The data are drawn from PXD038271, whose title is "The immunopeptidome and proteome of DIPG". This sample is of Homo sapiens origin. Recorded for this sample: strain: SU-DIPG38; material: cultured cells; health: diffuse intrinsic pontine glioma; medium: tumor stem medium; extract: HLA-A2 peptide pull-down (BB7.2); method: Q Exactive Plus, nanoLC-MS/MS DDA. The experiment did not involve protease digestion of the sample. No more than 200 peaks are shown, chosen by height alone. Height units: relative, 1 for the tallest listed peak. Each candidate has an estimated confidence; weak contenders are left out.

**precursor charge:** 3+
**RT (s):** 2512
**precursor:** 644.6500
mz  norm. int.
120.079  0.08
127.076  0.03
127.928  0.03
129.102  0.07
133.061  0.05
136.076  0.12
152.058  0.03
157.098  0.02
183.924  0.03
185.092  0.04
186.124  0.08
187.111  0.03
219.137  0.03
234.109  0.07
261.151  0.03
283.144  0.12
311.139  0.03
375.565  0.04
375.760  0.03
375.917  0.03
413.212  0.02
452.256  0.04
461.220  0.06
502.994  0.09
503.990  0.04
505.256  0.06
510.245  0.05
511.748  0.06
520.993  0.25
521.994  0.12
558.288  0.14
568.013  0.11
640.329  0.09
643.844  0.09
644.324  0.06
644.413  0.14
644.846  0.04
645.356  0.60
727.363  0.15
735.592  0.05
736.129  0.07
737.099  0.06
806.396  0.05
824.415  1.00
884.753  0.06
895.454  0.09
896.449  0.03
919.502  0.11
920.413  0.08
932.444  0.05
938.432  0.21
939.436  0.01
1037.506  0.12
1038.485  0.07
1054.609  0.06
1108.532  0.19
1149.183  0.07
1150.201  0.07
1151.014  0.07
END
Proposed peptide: YFGKEEPSVAPSSTGKTF (0.90)
Mods: none | Precursor mass error: -1.6 ppm | Share of listed intensity explained: 44% | Source protein: NADH dehydrogenase [ubiquinone] 1 alpha subcomplex assembly factor 2 (NDUFAF2, Q8N183) | Position in protein: 137-154 | Measured neutral mass: 1930.928 Da | Order taken from the database: Y1-F2, G3-S8, S13-T14, G15-F18
Assigned peaks: y4 (452.256) | y6 (640.329) | y7 (727.363) | y8 (824.415) | y9 (895.454) | b2 (311.139) | b8 (938.432) | b10 (1108.532) | b8-H2O (920.413) | b9-H2O++ (510.245) | a2 (283.144) | internal PS-CO (157.098) | internal PS (185.092) | internal GK (186.124) | internal PSSTGK (558.288) | F immonium (120.079) | Y immonium (136.076) | b8 isotope (939.436)